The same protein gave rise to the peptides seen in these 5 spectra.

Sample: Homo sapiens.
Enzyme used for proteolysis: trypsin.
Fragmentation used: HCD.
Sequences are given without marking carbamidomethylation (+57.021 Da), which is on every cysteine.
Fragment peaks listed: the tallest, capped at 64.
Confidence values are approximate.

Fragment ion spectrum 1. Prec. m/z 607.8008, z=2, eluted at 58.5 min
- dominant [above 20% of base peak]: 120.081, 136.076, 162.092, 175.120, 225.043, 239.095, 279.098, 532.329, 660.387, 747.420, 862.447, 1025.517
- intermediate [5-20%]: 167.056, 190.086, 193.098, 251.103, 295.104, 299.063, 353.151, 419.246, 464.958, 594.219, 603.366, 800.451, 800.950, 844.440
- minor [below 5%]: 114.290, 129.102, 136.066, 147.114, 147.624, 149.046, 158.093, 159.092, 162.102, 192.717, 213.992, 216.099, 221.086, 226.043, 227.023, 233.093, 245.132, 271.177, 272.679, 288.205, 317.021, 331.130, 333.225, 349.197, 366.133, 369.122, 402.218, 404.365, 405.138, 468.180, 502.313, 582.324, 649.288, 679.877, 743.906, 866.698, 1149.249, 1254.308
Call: [+42.0106]-FYDSGAIMLR (0.99)
Annotation: 120.081 (imm(F)), 136.076 (imm(Y)), 158.093 (y1-NH3), 162.092 (a1), 175.120 (y1), 190.086 (b1), 216.099 (int(SGA)), 245.132 (int(IM)), 251.103 (int(YD-CO)), 271.177 (y2-NH3), 279.098 (int(YD)), 288.205 (y2), 353.151 (b2), 366.133 (int(YDS)), 402.218 (y3-NH3), 419.246 (y3), 468.180 (b3), 532.329 (y4), 594.219 (b5-H2O), 603.366 (y5), 660.387 (y6), 747.420 (y7), 844.440 (y8-H2O), 862.447 (y8), 1025.517 (y9)

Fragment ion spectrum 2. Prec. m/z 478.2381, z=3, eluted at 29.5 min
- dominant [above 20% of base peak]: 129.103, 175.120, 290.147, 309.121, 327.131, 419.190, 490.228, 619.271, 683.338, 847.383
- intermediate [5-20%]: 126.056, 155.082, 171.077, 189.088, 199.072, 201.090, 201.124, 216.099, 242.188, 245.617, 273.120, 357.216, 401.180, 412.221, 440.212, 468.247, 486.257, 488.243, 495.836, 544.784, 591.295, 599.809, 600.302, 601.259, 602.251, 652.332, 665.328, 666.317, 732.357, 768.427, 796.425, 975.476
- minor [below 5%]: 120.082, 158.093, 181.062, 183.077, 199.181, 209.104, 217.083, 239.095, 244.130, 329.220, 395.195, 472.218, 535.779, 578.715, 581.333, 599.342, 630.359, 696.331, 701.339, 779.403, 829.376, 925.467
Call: ESQLKDLEAEN[+0.9840]R (0.99)
Annotation: 158.093 (y1-NH3), 175.120 (y1), 183.077 (int(EA-H2O)), 189.088 (a2), 199.072 (b2-H2O), 201.090 (int(EA)), 216.099 (int(SQ)), 217.083 (b2), 242.188 (int(LK)), 244.130 (int(KD)), 245.617 (y4^2), 273.120 (y2-NH3), 290.147 (y2), 327.131 (b3-H2O), 357.216 (int(LKD)), 401.180 (y3-H2O), 419.190 (y3), 440.212 (b4-H2O), 472.218 (y4-H2O), 486.257 (int(KDLE)), 488.243 (y8^2), 490.228 (y4), 535.779 (y9-H2O^2), 544.784 (y9^2), 599.809 (y10-H2O^2), 600.302 (y10-NH3^2), 601.259 (y5-H2O), 619.271 (y5), 652.332 (y11^2), 683.338 (b6-H2O), 732.357 (y6), 796.425 (b7-H2O), 829.376 (y7-H2O), 847.383 (y7), 925.467 (b8-H2O), 975.476 (y8)

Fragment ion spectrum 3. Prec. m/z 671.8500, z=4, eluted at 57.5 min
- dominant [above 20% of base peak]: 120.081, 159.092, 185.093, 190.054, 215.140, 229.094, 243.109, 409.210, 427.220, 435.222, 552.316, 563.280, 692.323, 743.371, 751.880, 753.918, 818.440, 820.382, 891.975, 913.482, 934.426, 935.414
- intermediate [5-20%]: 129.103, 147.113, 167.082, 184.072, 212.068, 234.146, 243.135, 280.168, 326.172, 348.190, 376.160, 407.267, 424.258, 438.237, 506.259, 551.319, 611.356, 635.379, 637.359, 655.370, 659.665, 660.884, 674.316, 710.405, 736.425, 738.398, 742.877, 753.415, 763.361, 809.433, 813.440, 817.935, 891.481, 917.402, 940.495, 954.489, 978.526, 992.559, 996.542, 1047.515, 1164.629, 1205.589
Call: ELTTPLVNQWPSLGTLNGAEGASNSK (0.99)
Annotation: 129.103 (y1-H2O), 147.113 (y1), 159.092 (imm(W)), 167.082 (int(PS-H2O)), 185.093 (int(PS)), 215.140 (a2), 234.146 (y2), 243.109 (int(NQ)), 243.135 (b2), 326.172 (b3-H2O), 348.190 (y3), 424.258 (int(PLVN)), 427.220 (b4-H2O), 435.222 (y4), 506.259 (y5), 552.316 (int(PLVNQ)), 563.280 (y6), 637.359 (b6-H2O), 655.370 (b6), 674.316 (y7-H2O), 692.323 (y7), 736.425 (b7-H2O), 738.398 (int(PLVNQW)), 742.877 (y16-H2O^2), 743.371 (y16-NH3^2), 751.880 (y16^2), 763.361 (y8), 820.382 (y9), 917.402 (y10-NH3), 934.426 (y10), 978.526 (b9-H2O), 996.542 (b9), 1047.515 (y11), 1205.589 (y13)

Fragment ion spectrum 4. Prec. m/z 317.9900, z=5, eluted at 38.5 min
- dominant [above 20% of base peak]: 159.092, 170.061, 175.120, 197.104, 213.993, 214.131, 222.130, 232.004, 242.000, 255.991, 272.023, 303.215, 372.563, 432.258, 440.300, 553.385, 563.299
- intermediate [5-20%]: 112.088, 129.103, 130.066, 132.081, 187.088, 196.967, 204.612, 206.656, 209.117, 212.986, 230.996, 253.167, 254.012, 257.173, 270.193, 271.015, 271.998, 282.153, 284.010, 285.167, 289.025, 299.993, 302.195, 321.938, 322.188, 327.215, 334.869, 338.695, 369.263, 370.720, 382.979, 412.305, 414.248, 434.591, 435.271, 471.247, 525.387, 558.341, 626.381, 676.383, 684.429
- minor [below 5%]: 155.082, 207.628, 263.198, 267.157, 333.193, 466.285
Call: GRAWIRVALMEKR (0.99)
Annotation: 112.088 (imm(R-NH3)), 159.092 (imm(W)), 175.120 (y1), 197.104 (b2-NH3), 207.628 (y3-H2O^2), 214.131 (b2), 257.173 (a3), 267.157 (b3-H2O), 270.193 (int(IR)), 282.153 (y4^2), 285.167 (b3), 303.215 (y2), 327.215 (int(RVA)), 334.869 (y8^3), 338.695 (y5^2), 369.263 (int(IRV)), 370.720 (b6^2), 372.563 (y9^3), 414.248 (y3-H2O), 432.258 (y3), 434.591 (y10^3), 440.300 (int(IRVA)), 471.247 (b4), 558.341 (y9^2), 563.299 (y4), 676.383 (y5)

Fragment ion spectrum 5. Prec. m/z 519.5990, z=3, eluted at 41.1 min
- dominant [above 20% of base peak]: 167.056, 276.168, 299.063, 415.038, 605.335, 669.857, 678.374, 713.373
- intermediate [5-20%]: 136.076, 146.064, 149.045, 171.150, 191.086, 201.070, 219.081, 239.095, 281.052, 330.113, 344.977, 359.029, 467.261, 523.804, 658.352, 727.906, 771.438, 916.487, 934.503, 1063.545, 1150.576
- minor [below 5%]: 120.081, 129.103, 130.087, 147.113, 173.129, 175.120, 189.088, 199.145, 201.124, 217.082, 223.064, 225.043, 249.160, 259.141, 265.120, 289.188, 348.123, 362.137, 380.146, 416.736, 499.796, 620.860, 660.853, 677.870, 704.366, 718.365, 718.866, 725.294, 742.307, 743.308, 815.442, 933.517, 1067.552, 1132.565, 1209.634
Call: MSEYITTALRDTR (0.99)
Annotation: 136.076 (imm(Y)), 175.120 (y1), 189.088 (int(SE-CO)), 191.086 (a2), 201.070 (b2-H2O), 217.082 (int(SE)), 219.081 (b2), 259.141 (y2-NH3), 276.168 (y2), 330.113 (b3-H2O), 348.123 (b3), 362.137 (int(SEY-H2O)), 380.146 (int(SEY)), 416.736 (y7^2), 467.261 (y8^2), 523.804 (y9^2), 605.335 (y10^2), 660.853 (y11-H2O^2), 669.857 (y11^2), 704.366 (y12-H2O^2), 713.373 (y12^2), 815.442 (y7-NH3), 916.487 (y8-NH3), 933.517 (y8)

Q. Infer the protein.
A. RUN domain-containing protein 3A (RUNDC3A, Q59EK9).

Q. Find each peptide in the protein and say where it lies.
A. GRAWIRVALMEKR (125-137), MSEYITTALRDTR (138-150), FYDSGAIMLR (155-164), ESQLKDLEAENR (276-287), ELTTPLVNQWPSLGTLNGAEGASNSK (335-360).

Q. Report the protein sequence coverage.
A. Coverage: 74 of 446 residues, 17%.